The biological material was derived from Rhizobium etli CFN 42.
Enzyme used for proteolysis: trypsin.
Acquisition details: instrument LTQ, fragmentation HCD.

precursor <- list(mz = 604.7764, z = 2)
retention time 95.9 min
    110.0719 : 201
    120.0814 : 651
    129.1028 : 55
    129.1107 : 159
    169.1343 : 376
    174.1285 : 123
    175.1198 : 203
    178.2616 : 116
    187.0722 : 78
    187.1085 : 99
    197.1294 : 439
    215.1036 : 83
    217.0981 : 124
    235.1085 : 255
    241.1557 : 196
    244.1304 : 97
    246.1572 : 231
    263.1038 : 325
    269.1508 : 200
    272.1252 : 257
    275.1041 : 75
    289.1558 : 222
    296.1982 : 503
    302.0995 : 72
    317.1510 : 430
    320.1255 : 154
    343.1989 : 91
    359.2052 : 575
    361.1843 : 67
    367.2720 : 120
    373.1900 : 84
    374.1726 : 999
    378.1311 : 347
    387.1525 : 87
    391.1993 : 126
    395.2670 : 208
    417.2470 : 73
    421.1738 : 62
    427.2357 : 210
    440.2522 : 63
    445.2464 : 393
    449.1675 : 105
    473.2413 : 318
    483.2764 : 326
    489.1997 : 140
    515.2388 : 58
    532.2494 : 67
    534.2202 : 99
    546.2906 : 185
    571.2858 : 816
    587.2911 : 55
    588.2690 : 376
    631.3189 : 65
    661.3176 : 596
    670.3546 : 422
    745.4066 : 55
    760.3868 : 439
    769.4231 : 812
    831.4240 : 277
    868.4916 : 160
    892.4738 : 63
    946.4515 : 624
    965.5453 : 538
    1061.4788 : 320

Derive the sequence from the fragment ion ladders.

The 2+ precursor at m/z 604.7764 corresponds to a neutral mass of 1207.538 Da.

Start at 19.018 (water plus a proton) and follow the y series from the C-terminus:
y1 175.1198: +156.1020 = R
y3 417.2470: +242.1272 = possibly E + L/I, or K + N
y4 546.2906: +129.0436 = E
y5 661.3176: +115.0270 = D
y6 760.3868: +99.0692 = V
y7 831.4240: +71.0372 = A
y8 946.4515: +115.0275 = D
y9 1061.4788: +115.0273 = D
From the final y ion to the whole peptide (MH+): 147.07 = F

b series (read from the N-terminus; start 1.007, a proton):
b2 263.1038: +262.0965 = possibly D + F, or M + M
b3 378.1311: +115.0273 = D
b4 449.1675: +71.0364 = A

What the steps support is FDDAVDE{242.1272}R; they leave the rest open.

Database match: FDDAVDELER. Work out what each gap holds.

Gap 242.1272 -> LE (242.127)
Whole peptide: calculated 1207.536 Da, measured 1207.538.

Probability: 99%
Labelled peaks: imm(F) at 120.08; y1 at 175.12; a2 at 235.11; b2 at 263.10; internal DDA at 302.10; b3 at 378.13; y3 at 417.25; a4 at 421.17; b4 at 449.17; y4 at 546.29; y5 at 661.32; y6 at 760.39; y7 at 831.42; y8 at 946.45; y9 at 1061.48
Likely interfering peptide: SGVPVVVPDPSR (2+, m/z 604.84): b3 at 244.13; y3 at 359.21; b5 at 440.25; y5 at 571.29; y6 at 670.35; y7 at 769.42; y8 at 868.49; y9 at 965.55